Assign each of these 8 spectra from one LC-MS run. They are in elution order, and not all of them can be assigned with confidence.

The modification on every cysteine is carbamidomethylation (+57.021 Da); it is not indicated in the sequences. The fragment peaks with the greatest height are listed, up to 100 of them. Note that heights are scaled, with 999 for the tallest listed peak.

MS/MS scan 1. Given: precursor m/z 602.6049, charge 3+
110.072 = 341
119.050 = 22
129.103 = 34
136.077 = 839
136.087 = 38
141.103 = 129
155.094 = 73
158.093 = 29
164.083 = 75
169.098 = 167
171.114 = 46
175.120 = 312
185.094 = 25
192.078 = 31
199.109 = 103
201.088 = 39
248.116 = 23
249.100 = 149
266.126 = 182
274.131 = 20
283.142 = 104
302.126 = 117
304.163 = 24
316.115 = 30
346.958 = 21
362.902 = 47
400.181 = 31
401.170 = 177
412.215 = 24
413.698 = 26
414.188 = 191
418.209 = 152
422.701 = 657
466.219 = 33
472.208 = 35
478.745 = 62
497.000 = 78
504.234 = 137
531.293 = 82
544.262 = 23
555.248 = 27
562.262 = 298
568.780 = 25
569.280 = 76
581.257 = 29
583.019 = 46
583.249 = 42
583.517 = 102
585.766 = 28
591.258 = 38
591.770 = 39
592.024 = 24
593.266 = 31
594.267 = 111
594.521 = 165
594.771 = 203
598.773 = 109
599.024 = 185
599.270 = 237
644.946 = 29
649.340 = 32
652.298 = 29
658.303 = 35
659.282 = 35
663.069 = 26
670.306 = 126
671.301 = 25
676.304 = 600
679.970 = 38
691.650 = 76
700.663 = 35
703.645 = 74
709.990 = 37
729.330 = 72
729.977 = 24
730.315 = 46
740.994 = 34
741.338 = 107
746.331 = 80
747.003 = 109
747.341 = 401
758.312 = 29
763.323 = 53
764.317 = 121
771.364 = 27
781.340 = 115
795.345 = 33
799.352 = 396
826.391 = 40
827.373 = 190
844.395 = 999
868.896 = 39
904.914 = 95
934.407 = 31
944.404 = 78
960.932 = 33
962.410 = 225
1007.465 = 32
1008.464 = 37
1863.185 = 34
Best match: PTPSTDAEYPANGSGADR, probability 99%
Modified residues: none
Matched intensity: 64%
Backbone bonds with an ion: 10 of 17
Residues the ladder does not order: P1-T2, P3-D6, G13-S14, G15-D17
Fragment ions:
- y1, 175.120
- y4, 418.209
- y6, 562.262
- y7, 676.304
- y8, 747.341
- y9, 844.395
- y9++, 422.701
- y10, 1007.465
- y10++, 504.234
- b2, 199.109
- b6, 599.270
- b7, 670.306
- b8, 799.352
- b9, 962.410
- y1-NH3, 158.093
- y7-NH3, 659.282
- y8-H2O, 729.330
- y8-NH3, 730.315
- y9-H2O, 826.391
- y9-NH3, 827.373
- y9-H2O++, 413.698
- y9-NH3++, 414.188
- y16-H2O++, 795.345
- b6-H2O, 581.257
- b7-H2O, 652.298
- b8-H2O, 781.340
- b9-H2O, 944.404
- a2, 171.114
- PA-CO internal, 141.103
- PA internal, 169.098
- PS internal, 185.094
- AE internal, 201.088
- PAN internal, 283.142
- DAE internal, 316.115
- PSTD internal, 401.170
- PSTDA internal, 472.208
- imm. Y, 136.077
- y10 iso1, 1008.464

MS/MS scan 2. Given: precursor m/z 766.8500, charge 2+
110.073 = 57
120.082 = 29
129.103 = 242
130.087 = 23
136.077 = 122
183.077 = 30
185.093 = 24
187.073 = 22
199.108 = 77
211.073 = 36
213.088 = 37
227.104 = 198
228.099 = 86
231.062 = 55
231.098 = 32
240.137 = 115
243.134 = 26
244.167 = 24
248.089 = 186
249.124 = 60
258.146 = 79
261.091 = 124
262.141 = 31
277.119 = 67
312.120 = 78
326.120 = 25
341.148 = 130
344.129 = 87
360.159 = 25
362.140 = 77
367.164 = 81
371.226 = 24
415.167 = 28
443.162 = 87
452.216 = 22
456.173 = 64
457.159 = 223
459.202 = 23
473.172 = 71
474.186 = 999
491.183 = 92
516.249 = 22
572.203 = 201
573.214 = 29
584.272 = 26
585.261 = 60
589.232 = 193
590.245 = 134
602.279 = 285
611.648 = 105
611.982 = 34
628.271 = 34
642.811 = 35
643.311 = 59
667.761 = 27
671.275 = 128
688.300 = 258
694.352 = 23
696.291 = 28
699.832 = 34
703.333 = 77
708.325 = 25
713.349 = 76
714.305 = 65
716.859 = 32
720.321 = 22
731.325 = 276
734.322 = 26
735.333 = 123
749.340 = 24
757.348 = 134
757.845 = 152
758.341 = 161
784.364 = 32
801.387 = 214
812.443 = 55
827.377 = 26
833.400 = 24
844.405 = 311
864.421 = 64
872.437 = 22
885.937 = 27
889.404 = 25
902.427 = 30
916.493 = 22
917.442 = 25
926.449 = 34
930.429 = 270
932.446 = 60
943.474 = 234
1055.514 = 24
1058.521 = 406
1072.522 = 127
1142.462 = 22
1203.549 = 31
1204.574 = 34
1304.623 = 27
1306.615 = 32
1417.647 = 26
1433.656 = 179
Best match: (ac)-GETMEVIEKPEND, probability 90%
Modified residues: acetylation on the N-terminus
Matched intensity: 57%
Backbone bonds with an ion: 10 of 12
Residues the ladder does not order: P10-E11, N12-D13
Fragment ions:
- y2, 248.089
- y4, 474.186
- y5, 602.279
- y6, 731.325
- y7, 844.405
- y8, 943.474
- y9, 1072.522
- y10, 1203.549
- y11, 1304.623
- y12, 1433.656
- b11++, 643.311
- y2-NH3, 231.062
- y4-H2O, 456.173
- y4-NH3, 457.159
- y5-H2O, 584.272
- y5-NH3, 585.261
- y6-NH3, 714.305
- y7-NH3, 827.377
- y8-NH3, 926.449
- y9-NH3, 1055.514
- y12-H2O++, 708.325
- b2-H2O, 211.073
- b3-H2O, 312.120
- b4-H2O, 443.162
- b5-H2O, 572.203
- b6-H2O, 671.275
- b7-H2O, 784.364
- p-H2O++, 757.845
- p-NH3++, 758.341
- PE-CO internal, 199.108
- ET-H2O internal, 213.088
- PE internal, 227.104
- ET internal, 231.098
- EK-H2O internal, 240.137
- IE internal, 243.134
- EK internal, 258.146
- ME internal, 261.091
- PEN internal, 341.148
- ETM-H2O internal, 344.129
- MEV internal, 360.159
- ETM internal, 362.140
- ETME internal, 491.183

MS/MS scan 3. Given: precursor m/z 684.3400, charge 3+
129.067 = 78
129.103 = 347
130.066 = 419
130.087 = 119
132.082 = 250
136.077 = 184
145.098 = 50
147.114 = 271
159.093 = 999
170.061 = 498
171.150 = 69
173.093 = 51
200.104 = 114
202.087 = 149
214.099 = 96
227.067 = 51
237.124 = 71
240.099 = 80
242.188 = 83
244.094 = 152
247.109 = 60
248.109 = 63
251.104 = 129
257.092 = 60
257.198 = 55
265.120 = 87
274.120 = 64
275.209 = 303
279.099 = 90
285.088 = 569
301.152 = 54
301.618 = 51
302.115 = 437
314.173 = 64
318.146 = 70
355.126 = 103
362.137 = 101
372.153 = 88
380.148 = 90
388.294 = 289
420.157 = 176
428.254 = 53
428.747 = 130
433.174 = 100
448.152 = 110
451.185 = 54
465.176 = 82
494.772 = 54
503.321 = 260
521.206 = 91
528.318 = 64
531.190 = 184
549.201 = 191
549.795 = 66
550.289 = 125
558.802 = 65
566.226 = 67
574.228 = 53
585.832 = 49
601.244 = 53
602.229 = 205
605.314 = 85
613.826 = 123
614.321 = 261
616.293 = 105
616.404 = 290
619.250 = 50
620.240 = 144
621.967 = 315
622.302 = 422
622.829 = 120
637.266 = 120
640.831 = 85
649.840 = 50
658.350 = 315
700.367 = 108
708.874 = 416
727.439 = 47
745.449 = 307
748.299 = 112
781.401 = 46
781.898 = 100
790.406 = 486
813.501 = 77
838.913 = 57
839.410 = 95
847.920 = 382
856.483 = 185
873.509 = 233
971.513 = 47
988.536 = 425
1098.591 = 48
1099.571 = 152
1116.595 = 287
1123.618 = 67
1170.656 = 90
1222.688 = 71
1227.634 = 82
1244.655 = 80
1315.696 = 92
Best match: K(ac)WDYTAQQDQELDIKK, probability 65% or (ac)-KWDYTAQQDQELDIKK, probability 25%
The fragments leave the site open.
Fragment ions for the first candidate:
- y1, 147.114
- y2, 275.209
- y3, 388.294
- y4, 503.321
- y5, 616.404
- y6, 745.449
- y7, 873.509
- y8, 988.536
- y8++, 494.772
- y9, 1116.595
- y9++, 558.802
- y10, 1244.655
- y10++, 622.829
- y11, 1315.696
- y11++, 658.350
- y12++, 708.874
- y13++, 790.406
- y14++, 847.920
- b4++, 318.146
- y1-H2O, 129.103
- y1-NH3, 130.087
- y2-H2O, 257.198
- y6-H2O, 727.439
- y7-NH3, 856.483
- y7-H2O++, 428.254
- y7-NH3++, 428.747
- y8-NH3, 971.513
- y9-H2O, 1098.591
- y9-NH3, 1099.571
- y9-H2O++, 549.795
- y9-NH3++, 550.289
- y10-NH3, 1227.634
- y10-H2O++, 613.826
- y10-NH3++, 614.321
- y11-NH3++, 649.840
- y12-NH3++, 700.367
- y13-H2O++, 781.401
- y13-NH3++, 781.898
- y14-H2O++, 838.913
- y14-NH3++, 839.410
- TA-CO internal, 145.098
- TA internal, 173.093
- AQ internal, 200.104
- YT-CO internal, 237.124
- IK internal, 242.188
- QD internal, 244.094
- YT-H2O internal, 247.109
- DY-CO internal, 251.104
- YT internal, 265.120
- WD-CO internal, 274.120
- DY internal, 279.099
- TAQ internal, 301.152
- WD internal, 302.115
- DYT-H2O internal, 362.137
- QQD internal, 372.153
- DYT internal, 380.148
- DYTA internal, 451.185
- WDY internal, 465.176
- WDYT internal, 566.226
- imm. Y, 136.077
- imm. W, 159.093

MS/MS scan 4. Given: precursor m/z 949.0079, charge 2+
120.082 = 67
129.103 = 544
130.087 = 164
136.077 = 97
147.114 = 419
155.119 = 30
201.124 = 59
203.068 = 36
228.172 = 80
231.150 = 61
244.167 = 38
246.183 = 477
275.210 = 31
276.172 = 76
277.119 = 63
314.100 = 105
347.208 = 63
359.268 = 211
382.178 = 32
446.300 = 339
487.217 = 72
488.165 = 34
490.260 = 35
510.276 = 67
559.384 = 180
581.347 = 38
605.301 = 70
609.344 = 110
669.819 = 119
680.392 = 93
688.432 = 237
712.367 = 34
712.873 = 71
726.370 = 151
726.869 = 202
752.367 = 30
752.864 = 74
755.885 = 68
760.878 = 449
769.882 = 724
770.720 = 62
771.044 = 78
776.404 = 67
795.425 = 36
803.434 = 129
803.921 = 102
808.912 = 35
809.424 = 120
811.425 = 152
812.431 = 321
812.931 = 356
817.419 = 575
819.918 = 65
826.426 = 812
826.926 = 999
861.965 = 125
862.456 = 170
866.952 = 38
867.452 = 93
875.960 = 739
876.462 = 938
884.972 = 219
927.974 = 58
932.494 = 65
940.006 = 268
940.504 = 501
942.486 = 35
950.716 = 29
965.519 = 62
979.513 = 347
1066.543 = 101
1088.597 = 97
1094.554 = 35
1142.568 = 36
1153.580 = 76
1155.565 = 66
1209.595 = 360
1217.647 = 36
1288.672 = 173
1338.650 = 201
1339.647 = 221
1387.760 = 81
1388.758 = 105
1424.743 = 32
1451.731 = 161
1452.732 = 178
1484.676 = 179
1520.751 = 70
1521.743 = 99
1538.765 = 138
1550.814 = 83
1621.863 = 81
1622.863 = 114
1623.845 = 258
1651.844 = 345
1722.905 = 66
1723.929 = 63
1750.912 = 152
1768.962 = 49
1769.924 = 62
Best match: KFAYVAEREDELSLVK, probability 99%
Modified residues: none
Matched intensity: 79%
Backbone bonds with an ion: 15 of 15
Residues the ladder does not order: none
Fragment ions:
- y1, 147.114
- y2, 246.183
- y3, 359.268
- y4, 446.300
- y5, 559.384
- y6, 688.432
- y8, 932.494
- y9, 1088.597
- y10, 1217.647
- y11, 1288.672
- y12, 1387.760
- y13, 1550.814
- y14, 1621.863
- y14++, 811.425
- y15++, 884.972
- b2, 276.172
- b3, 347.208
- b4, 510.276
- b5, 609.344
- b6, 680.392
- b7, 809.424
- b8, 965.519
- b9, 1094.554
- b10, 1209.595
- b10++, 605.301
- b11, 1338.650
- b11++, 669.819
- b12, 1451.731
- b12++, 726.370
- b13, 1538.765
- b13++, 769.882
- b14, 1651.844
- b14++, 826.426
- b15, 1750.912
- b15++, 875.960
- y1-H2O, 129.103
- y1-NH3, 130.087
- y2-H2O, 228.172
- y15-NH3++, 876.462
- b13-H2O, 1520.751
- b13-NH3, 1521.743
- b13-H2O++, 760.878
- b14-H2O++, 817.419
- b15-H2O++, 866.952
- b15-NH3++, 867.452
- a5, 581.347
- a14, 1623.845
- p-H2O++, 940.006
- p-NH3++, 940.504
- LS internal, 201.124
- FAY internal, 382.178
- imm. F, 120.082
- imm. Y, 136.077
- b12++ iso1, 726.869
- b14++ iso1, 826.926
- b11 iso1, 1339.647
- y12 iso1, 1388.758
- b12 iso1, 1452.732
- y14 iso1, 1622.863

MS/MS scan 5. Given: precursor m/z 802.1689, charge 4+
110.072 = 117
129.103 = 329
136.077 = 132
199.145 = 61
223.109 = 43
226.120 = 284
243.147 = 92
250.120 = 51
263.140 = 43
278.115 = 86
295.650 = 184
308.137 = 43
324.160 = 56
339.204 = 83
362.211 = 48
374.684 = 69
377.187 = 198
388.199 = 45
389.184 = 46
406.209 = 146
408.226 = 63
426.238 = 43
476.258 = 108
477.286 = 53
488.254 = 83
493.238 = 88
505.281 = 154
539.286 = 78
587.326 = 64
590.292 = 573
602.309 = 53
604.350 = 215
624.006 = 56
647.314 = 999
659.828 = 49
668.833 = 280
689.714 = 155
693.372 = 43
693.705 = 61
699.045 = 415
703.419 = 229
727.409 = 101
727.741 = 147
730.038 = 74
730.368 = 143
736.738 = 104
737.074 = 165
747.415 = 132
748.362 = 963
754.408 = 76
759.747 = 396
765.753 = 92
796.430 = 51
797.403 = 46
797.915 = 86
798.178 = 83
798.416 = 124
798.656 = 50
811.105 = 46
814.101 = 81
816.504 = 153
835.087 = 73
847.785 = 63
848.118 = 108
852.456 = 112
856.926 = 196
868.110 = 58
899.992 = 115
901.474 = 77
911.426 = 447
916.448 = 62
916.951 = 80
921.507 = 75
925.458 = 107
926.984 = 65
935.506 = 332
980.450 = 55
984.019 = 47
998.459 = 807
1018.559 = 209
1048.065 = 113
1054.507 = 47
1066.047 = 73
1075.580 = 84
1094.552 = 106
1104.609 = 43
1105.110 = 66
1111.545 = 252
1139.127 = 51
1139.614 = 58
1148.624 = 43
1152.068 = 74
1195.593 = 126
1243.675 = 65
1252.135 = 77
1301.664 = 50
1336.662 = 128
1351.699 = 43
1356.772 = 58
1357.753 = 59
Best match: KNYVVVLSDGPALHPAHAPQISYTGPSSSGR, probability 99%
Modified residues: none
Matched intensity: 80%
Backbone bonds with an ion: 21 of 30
Residues the ladder does not order: K1-N2, P11-A12, P15-H17, P19-Q20, S27-R31
Fragment ions:
- y5, 493.238
- y6, 590.292
- y6++, 295.650
- y7, 647.314
- y7++, 324.160
- y8, 748.362
- y8++, 374.684
- y9, 911.426
- y10, 998.459
- y11, 1111.545
- y13, 1336.662
- y13++, 668.833
- y17++, 856.926
- y18++, 925.458
- y21++, 1066.047
- y22++, 1094.552
- y22+++, 730.038
- y23++, 1152.068
- y24++, 1195.593
- y25++, 1252.135
- y25+++, 835.087
- y26++, 1301.664
- y26+++, 868.110
- b2, 243.147
- b3, 406.209
- b4, 505.281
- b5, 604.350
- b6, 703.419
- b7, 816.504
- b9, 1018.559
- b10, 1075.580
- b12, 1243.675
- b13, 1356.772
- b14++, 747.415
- b17++, 899.992
- b18++, 935.506
- b18+++, 624.006
- b20++, 1048.065
- b20+++, 699.045
- b21++, 1104.609
- b21+++, 736.738
- b22+++, 765.753
- y10-H2O, 980.450
- y13-H2O++, 659.828
- y18-H2O++, 916.448
- y18-NH3++, 916.951
- b2-NH3, 226.120
- b3-H2O, 388.199
- b3-NH3, 389.184
- b4-NH3, 488.254
- b5-NH3, 587.326
- b18-NH3++, 926.984
- b22-H2O++, 1139.127
- b22-NH3++, 1139.614
- a4, 477.286
- p-NH3++++, 797.915
- VV internal, 199.145
- NY-CO internal, 250.120
- YV internal, 263.140
- NY internal, 278.115
- PQI internal, 339.204
- YVV internal, 362.211
- NYV internal, 377.187
- PQIS internal, 426.238
- PAHAPQ internal, 602.309
- imm. H, 110.072
- imm. Y, 136.077
- y22+++ iso1, 730.368
- b21+++ iso1, 737.074
- b21++ iso1, 1105.110

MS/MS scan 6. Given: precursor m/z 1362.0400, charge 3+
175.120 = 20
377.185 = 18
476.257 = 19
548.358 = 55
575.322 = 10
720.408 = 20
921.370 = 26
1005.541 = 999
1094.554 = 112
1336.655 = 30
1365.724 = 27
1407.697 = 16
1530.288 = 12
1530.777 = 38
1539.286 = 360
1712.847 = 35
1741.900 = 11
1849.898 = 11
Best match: ARGQVGLVPKNYVVVLSDGPALHPAHAPQISYTGPSSSGR isolated at M+1, probability 20% or ARGQ(deam)VGLVPKNYVVVLSDGPALHPAHAPQISYTGPSSSGR, probability 20% or ARGQVGLVPKN(deam)YVVVLSDGPALHPAHAPQISYTGPSSSGR, probability 15%
Fragment ions for the first candidate:
- y1, 175.120
- y13, 1336.655
- y14, 1407.697
- y17, 1712.847
- y18, 1849.898
- y22++, 1094.554
- y30++, 1539.286
- y30-H2O++, 1530.288
- y30-NH3++, 1530.777
- NYV internal, 377.185

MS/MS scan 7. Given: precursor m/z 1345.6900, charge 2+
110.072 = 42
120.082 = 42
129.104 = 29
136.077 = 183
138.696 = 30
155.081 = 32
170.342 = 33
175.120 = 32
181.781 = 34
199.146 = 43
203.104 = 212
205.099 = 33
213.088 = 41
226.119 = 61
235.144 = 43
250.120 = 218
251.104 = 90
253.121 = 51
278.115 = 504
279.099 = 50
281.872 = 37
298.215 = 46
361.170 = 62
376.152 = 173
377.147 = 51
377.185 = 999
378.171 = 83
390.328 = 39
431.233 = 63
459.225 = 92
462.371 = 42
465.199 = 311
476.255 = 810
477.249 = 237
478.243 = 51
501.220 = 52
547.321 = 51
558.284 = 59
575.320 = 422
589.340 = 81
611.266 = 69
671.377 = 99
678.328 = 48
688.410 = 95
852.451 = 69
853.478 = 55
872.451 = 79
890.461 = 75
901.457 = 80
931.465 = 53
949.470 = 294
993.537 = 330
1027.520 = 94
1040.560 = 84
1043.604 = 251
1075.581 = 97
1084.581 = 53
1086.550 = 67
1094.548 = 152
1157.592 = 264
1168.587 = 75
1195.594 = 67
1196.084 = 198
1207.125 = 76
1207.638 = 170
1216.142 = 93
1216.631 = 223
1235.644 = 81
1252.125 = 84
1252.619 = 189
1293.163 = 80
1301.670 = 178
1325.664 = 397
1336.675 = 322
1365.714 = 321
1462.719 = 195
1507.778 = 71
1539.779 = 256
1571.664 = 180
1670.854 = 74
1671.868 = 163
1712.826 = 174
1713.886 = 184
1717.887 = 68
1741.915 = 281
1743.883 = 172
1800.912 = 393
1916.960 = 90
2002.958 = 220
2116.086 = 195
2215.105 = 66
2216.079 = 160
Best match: NYVVVLSDGPALHPAHAPQISYTGPS, probability 99%
Modified residues: none
Matched intensity: 60%
Backbone bonds with an ion: 16 of 25
Residues the ladder does not order: N1-Y2, S7-D8, P10-L12, P14-H16, P18-I20, S21-Y22
Fragment ions:
- y2, 203.104
- y4, 361.170
- y6, 611.266
- y9, 949.470
- y13, 1325.664
- y14, 1462.719
- y17, 1743.883
- y17++, 872.451
- y18, 1800.912
- y20, 2002.958
- y21, 2116.086
- y22, 2215.105
- y23++, 1157.592
- y24++, 1207.125
- b2, 278.115
- b3, 377.185
- b4, 476.255
- b5, 575.320
- b6, 688.410
- b8, 890.461
- b13, 1365.714
- b16, 1670.854
- b17, 1741.915
- b20++, 1040.560
- b23++, 1216.142
- b25++, 1293.163
- y9-H2O, 931.465
- b4-NH3, 459.225
- b5-NH3, 558.284
- b6-NH3, 671.377
- b10-NH3, 1027.520
- b24-H2O++, 1235.644
- a2, 250.120
- p-H2O++, 1336.675
- GP internal, 155.081
- VV internal, 199.146
- PQ internal, 226.119
- SY internal, 251.104
- VVV internal, 298.215
- imm. H, 110.072
- imm. Y, 136.077

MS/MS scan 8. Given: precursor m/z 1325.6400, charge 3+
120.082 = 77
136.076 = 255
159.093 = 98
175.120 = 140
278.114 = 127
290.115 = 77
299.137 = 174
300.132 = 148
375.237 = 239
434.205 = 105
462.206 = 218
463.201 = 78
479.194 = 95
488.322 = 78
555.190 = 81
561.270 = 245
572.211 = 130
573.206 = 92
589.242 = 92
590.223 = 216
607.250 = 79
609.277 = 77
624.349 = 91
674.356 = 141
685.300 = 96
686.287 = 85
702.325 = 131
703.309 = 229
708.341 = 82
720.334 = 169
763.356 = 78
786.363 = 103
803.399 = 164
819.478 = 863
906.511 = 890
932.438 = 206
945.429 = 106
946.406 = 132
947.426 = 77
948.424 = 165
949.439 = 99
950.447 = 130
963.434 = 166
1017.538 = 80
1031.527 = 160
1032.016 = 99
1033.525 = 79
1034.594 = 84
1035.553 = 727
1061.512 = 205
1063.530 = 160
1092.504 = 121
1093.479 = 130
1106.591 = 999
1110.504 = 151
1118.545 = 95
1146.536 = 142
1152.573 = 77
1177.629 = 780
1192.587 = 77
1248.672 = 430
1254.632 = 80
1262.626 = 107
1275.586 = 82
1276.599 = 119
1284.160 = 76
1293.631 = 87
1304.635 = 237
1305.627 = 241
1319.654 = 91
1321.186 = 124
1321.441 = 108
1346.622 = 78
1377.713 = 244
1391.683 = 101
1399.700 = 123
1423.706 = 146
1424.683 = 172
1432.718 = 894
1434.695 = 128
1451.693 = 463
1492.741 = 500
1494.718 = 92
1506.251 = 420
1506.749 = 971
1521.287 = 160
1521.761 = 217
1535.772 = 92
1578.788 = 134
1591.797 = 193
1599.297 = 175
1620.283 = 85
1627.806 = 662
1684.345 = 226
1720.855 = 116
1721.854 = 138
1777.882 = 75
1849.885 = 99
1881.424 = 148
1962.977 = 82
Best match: WRGSYNGQIGWFPSNYVLEEVDEAAAESPSFLSLR, probability 99%
Modified residues: none
Matched intensity: 43%
Backbone bonds with an ion: 18 of 34
Residues the ladder does not order: W1-Q8, I9-W11, F12-Y16, P29-F31, S33-L34
Fragment ions:
- y1, 175.120
- y3, 375.237
- y4, 488.322
- y7, 819.478
- y8, 906.511
- y9, 1035.553
- y10, 1106.591
- y11, 1177.629
- y12, 1248.672
- y13, 1377.713
- y14, 1492.741
- y15, 1591.797
- y16, 1720.855
- y17, 1849.885
- y18, 1962.977
- y19++, 1031.527
- b8, 949.439
- b11, 1305.627
- b18++, 1063.530
- y9-H2O, 1017.538
- b12-H2O, 1434.695
- p-H2O+++, 1319.654
- PSN internal, 299.137
- NGQ internal, 300.132
- PSNYV internal, 561.270
- PSNYVL internal, 674.356
- imm. F, 120.082
- imm. Y, 136.076
- imm. W, 159.093
- y16 iso1, 1721.854

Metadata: Organism of origin: Homo sapiens. Fragmentation by HCD.